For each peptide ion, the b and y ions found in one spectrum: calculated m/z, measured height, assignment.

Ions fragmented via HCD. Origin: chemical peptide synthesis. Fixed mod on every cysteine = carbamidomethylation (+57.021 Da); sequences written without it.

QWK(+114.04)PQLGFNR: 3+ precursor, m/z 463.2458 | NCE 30
493.252: 1.00 y4
606.336: 0.48 y5
436.230: 0.14 y3
831.447: 0.10 y7
734.394: 0.08 y6
289.162: 0.06 y2
416.227: 0.06 y7++
557.283: 0.06 b3
175.119: 0.05 y1
537.296: 0.05 y8++
654.336: 0.03 b4
315.145: 0.02 b2
327.672: 0.02 b4++
218.619: 0.01 y3++
391.701: 0.01 b5++
782.394: 0.01 b5

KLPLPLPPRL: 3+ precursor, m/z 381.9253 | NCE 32
482.309: 1.00 y4
452.323: 0.53 b4
385.256: 0.22 y3
241.658: 0.09 y4++
339.239: 0.06 b3
549.376: 0.06 b5
288.203: 0.05 y2
595.393: 0.05 y5
692.445: 0.05 y6
242.186: 0.03 b2
662.460: 0.02 b6

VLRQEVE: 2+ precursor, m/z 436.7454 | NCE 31
626.362: 1.00 b5
148.060: 0.36 y1
725.430: 0.18 b6
660.331: 0.15 y5
773.415: 0.15 y6
313.685: 0.08 b5++
497.319: 0.08 b4
369.261: 0.07 b3
247.129: 0.06 y2
213.160: 0.03 b2

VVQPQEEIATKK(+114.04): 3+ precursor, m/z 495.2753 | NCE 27
579.312: 1.00 y9++
561.336: 0.66 y4
199.144: 0.28 b2
327.203: 0.28 b3
490.298: 0.26 y3
674.420: 0.25 y5
810.399: 0.21 b7
261.156: 0.15 y1
932.505: 0.15 y7
803.462: 0.12 y6
389.251: 0.11 y2
681.357: 0.10 b6
643.341: 0.07 y10++
552.314: 0.04 b5
1060.563: 0.04 y8
281.171: 0.03 y4++
337.713: 0.03 y5++
530.785: 0.03 y8++
923.483: 0.02 b8
1157.616: 0.02 y9
424.255: 0.01 b4

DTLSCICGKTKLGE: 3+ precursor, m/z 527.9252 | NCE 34
626.805: 1.00 y11++
217.082: 0.71 b2
148.060: 0.42 y1
683.347: 0.35 y12++
583.289: 0.34 y10++
892.456: 0.23 y8
503.273: 0.18 y9++
732.425: 0.16 y7
446.731: 0.15 y8++
205.082: 0.13 y2
547.309: 0.10 y5
446.261: 0.09 y4
1005.540: 0.09 y9
318.166: 0.08 y3
366.716: 0.03 y7++
417.198: 0.03 b4
675.404: 0.03 y6
330.166: 0.02 b3
1165.570: 0.01 y10

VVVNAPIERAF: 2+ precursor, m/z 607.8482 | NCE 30
732.404: 1.00 y6
199.144: 0.60 b2
917.484: 0.53 y8
1016.552: 0.48 y9
803.441: 0.31 y7
366.706: 0.14 y6++
298.213: 0.10 b3
483.293: 0.09 b5
393.224: 0.05 y3
412.255: 0.05 b4
522.267: 0.05 y4
402.224: 0.04 y7++
635.351: 0.04 y5
1115.621: 0.03 y10
508.780: 0.02 y9++

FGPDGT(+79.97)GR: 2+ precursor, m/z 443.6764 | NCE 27
341.631: 1.00 y6++
370.142: 0.29 y7++
739.277: 0.23 y7
682.256: 0.17 y6
585.203: 0.15 y5
205.097: 0.13 b2
232.140: 0.08 y2
470.176: 0.07 y4
175.119: 0.03 y1
417.177: 0.02 b4

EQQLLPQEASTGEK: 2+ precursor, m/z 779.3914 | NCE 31
946.448: 1.00 y9
1059.532: 0.22 y10
386.167: 0.12 b3
1172.616: 0.09 y11
258.108: 0.08 b2
521.257: 0.08 y5
592.294: 0.07 y6
147.113: 0.06 y1
434.225: 0.06 y4
499.251: 0.06 b4
473.727: 0.05 y9++
721.336: 0.05 y7
1300.674: 0.05 y12
612.335: 0.03 b5
333.177: 0.02 y3
849.395: 0.02 y8